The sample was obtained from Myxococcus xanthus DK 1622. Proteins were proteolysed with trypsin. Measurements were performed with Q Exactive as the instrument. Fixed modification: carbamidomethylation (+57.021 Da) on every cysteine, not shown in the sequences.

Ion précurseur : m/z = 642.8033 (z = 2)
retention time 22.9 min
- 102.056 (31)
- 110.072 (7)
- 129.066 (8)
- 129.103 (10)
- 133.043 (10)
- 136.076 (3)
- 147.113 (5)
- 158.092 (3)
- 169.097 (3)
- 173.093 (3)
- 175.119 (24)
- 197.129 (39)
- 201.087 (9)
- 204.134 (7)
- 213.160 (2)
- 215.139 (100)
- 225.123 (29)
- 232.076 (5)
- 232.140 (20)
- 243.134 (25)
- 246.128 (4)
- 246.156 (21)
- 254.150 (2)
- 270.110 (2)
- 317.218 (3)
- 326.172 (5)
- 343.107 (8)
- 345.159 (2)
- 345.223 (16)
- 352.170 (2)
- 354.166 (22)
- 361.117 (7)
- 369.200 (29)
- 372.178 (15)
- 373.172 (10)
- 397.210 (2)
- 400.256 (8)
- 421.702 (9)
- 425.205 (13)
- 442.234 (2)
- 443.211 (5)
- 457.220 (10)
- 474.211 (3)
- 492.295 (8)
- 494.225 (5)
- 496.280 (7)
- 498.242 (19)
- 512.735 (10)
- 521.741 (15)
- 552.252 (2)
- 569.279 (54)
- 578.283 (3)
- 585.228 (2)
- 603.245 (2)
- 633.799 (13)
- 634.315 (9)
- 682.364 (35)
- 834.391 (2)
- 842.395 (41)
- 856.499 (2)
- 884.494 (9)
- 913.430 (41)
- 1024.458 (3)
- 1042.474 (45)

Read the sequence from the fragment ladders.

A precursor at m/z 642.8033 with charge 2+ means a neutral mass of 1283.592 Da.

The y-ion series, read from the C-terminus, with a start of 19.018 (water plus a proton):
y1 175.119: +156.101 = R
y2 232.140: +57.021 = G
y3 369.200: +137.060 = H
y4 498.242: +129.042 = E
y5 569.279: +71.037 = A
y6 682.364: +113.085 = L/I
y7 842.395: +160.031 = C(+57.02)
y8 913.430: +71.035 = A
y9 1042.474: +129.044 = E
Interval from the last y ion to the full peptide (MH+): 242.13 = possibly E + L/I, or K + N (order not shown)

b-ion series, N-terminus onward, starting at 1.007 (a proton):
b2 243.134: +242.127 = possibly E + L/I, or K + N (order not shown)
b3 372.178: +129.044 = E
b4 443.211: +71.033 = A
b5 603.245: +160.034 = C(+57.02)

The steps fix [242.127 Da]EACLAEHGR, where a mass stands for residues that they leave open. Leu and Ile weigh the same, so both are written L.

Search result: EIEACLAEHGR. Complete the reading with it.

EI accounts for the 242.127 gap (calc. 242.127).
The peptide's calculated mass is 1283.593 Da.

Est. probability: 99%
Matched peaks: y1 = 175.119, y2 = 232.140, y3 = 369.200, y4 = 498.242, y5 = 569.279, y6 = 682.364, y7 = 842.395, y7^2+ = 421.702, y8 = 913.430, y8^2+ = 457.220, y9 = 1042.474, y9^2+ = 521.741, y10^2+ = 578.283, b2 = 243.134, b3 = 372.178, b4 = 443.211, b5 = 603.245, y1-NH3 = 158.092, y3-NH3 = 352.170, y5-NH3 = 552.252, y9-H2O = 1024.458, y9-H2O^2+ = 512.735, b2-H2O = 225.123, b3-H2O = 354.166, b4-H2O = 425.205, a1 = 102.056, a2 = 215.139, p-H2O^2+ = 633.799, internal EA-CO = 173.093, internal EA = 201.087, internal AC = 232.076, internal EAC-H2O = 343.107, internal ACL = 345.159, internal EAC = 361.117, imm. H = 110.072, imm. C(cam) = 133.043